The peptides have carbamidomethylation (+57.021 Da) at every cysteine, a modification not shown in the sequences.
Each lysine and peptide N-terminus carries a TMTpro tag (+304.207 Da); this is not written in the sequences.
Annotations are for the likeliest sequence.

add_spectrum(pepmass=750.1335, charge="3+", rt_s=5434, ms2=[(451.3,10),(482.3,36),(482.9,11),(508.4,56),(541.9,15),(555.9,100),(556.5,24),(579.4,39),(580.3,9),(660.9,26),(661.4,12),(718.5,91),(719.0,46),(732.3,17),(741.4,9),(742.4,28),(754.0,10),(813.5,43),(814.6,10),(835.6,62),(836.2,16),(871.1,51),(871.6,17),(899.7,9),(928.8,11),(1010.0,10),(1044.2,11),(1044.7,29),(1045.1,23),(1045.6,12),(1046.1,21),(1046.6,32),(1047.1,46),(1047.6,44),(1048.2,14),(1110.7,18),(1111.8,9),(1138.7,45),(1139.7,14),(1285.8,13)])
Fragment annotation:
- y1 +K, 451.3
- y2 +G, 508.4
- y3 +A, 579.4
- y4 +Y, 742.4
- y5 +A, 813.5
- y8 +PLD, 1138.7
- y9 +F, 1285.8
- b3^2 +KLL, 482.3
- b4 +F, 1110.7
- b4^2, 555.9
- b6^2 +PL, 660.9
- b7^2 +D, 718.5
- b8^2 +A, 754.0
- b9^2 +Y, 835.6
- b10^2 +A, 871.1
- b11^2 +G, 899.7
- y3 M+1, 580.3
- y5 M+1, 814.6
- b4 M+1, 1111.8
- y8 M+1, 1139.7
Potential peptides:
  KLLFPLDAYAGK: firm, 99%
Modifications: only the fixed ones | Calculated monoisotopic mass: 2247.3813 Da | Error: -1.2 ppm | Matched intensity: 62% | Cleavages seen: 8 of 11 | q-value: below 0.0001 | Protein: Putative secreted protease (KY5_3060c, A0A291Q939) | Position in protein: 561-572 | Taxon: Streptomyces formicae | Observed mass: 2247.379 Da | Order not fixed by the main ion series: K1-L3, P5-L6

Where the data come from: The sample derives from Streptomyces formicae. Sample details: material: whole-cell biomass; medium: SFM agar; time: 5 days growth. Protease used: trypsin. Precursors were fragmented using CID; instrument: Orbitrap Eclipse. MS2 resolution: low (0.5 m/z tolerance).